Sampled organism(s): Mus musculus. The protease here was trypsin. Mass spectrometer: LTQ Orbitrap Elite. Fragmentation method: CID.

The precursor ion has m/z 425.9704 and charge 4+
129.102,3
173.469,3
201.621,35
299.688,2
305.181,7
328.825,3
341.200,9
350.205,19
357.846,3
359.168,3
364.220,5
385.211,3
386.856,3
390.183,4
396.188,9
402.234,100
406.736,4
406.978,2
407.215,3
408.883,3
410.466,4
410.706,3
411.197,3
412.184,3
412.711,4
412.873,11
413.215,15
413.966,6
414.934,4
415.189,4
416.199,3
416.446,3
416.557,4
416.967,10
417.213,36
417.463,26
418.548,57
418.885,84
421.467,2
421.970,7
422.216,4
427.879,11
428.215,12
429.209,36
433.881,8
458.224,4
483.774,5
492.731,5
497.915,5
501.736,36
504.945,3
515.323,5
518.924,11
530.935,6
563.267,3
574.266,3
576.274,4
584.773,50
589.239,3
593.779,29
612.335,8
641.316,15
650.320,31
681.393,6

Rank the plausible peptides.
1) KAGGDC[Carbamidomethyl]KPTSPSLPASK, 0.99

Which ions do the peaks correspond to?
* 305.181 = y3
* 402.234 = y4
* 201.621 = y4^2
* 515.323 = y5
* 350.205 = y7^2
* 429.209 = b5
* 589.239 = b6
* 359.168 = b7^2
* 458.224 = b9^2
* 501.736 = b10^2
* 593.779 = b12^2
* 396.188 = b12^3
* 650.320 = b13^2
* 433.881 = b13^3
* 518.924 = b16^3
* 129.102 = y1-H2O
* 385.211 = y4-NH3
* 681.393 = y7-H2O
* 341.200 = y7-H2O^2
* 411.197 = b5-H2O
* 412.184 = b5-NH3
* 492.731 = b10-H2O^2
* 584.773 = b12-H2O^2
* 641.316 = b13-H2O^2
* 421.467 = precursor-H2O^4

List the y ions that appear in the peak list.
y3, y4, y5 and y7.

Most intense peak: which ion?
What appears at m/z 402.234 is y4, namely the last 4 residues (PASK), charge 1+.

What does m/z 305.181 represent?
The peak at m/z 305.181 is assigned to y3, which represents the last 3 residues (ASK), charge 1+.